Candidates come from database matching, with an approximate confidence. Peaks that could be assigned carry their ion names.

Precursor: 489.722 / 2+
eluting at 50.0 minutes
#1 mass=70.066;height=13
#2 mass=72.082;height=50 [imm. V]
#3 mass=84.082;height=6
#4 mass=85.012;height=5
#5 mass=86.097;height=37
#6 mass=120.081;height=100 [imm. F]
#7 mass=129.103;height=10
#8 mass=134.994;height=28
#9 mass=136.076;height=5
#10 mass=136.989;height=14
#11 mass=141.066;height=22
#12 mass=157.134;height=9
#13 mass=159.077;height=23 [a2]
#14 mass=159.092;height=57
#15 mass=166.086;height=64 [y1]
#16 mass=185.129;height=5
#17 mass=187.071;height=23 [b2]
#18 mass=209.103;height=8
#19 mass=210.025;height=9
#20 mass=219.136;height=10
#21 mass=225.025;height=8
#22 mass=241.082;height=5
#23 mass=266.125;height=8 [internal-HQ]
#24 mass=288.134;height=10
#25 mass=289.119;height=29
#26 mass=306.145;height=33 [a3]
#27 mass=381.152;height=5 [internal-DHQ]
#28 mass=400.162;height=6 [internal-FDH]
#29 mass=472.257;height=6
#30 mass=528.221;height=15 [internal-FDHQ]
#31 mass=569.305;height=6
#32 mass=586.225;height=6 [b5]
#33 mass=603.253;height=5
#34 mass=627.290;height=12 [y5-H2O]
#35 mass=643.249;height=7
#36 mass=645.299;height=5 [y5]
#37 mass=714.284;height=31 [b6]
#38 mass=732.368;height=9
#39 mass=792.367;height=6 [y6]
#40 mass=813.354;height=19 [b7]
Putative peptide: ADFDHQVF
Confidence: 0.99
Modified residues: none | Molecular formula: C45H59N11O14 | Calculated mass: 977.4243 Da | Intensity explained: 56% | Cleavages seen: 5 of 7 | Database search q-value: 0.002 | Observed mass: 977.429 Da

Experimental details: Sample origin: Tenebrio molitor. No protease was added before measurement. Acquisition was done on Q Exactive.